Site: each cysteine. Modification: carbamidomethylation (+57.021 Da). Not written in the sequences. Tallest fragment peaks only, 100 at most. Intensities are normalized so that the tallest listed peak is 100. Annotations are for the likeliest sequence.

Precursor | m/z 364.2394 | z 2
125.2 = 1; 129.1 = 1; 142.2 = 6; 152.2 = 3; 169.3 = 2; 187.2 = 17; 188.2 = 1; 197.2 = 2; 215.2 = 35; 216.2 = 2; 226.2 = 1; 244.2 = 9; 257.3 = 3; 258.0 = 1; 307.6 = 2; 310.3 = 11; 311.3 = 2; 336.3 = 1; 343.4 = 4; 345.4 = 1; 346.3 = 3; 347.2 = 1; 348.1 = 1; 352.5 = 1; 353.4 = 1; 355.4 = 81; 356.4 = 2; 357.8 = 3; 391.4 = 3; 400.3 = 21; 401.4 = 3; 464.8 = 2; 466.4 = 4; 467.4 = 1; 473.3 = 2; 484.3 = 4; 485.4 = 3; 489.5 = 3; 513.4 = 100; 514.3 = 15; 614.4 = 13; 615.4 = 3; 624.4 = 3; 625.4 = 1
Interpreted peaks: 244.2: y2 +PK; 343.4: y3 +V; 400.3: y4 +G; 513.4: y5 +I; 257.3: y5++; 614.4: y6 +T; 215.2: b2 +LT; 484.3: b5 +IGV; 310.3: b3-H2O; 466.4: b5-H2O; 187.2: a2; 355.4: precursor-H2O++; 401.4: y4 iso1; 467.4: b5-H2O iso1; 514.3: y5 iso1; 615.4: y6 iso1
Top candidate: LTIGVPK, probability 0.99
PTMs: none; Calculated mass: 726.4640 Da; Mass error: +0.4 ppm; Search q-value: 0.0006; Organism: Magallana gigas; Observed mass: 726.464 Da; Order not fixed by the main ion series: P6-K7

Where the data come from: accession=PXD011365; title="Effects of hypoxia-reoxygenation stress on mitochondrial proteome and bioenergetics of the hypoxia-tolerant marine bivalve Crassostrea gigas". The sample was obtained from Magallana gigas. Recorded for this sample: material: gill mitochondria; extract: phosphoprotein-enriched mitochondrial proteins. Peptides were produced with trypsin as the protease. Fragment m/z values are accurate only to about 0.5.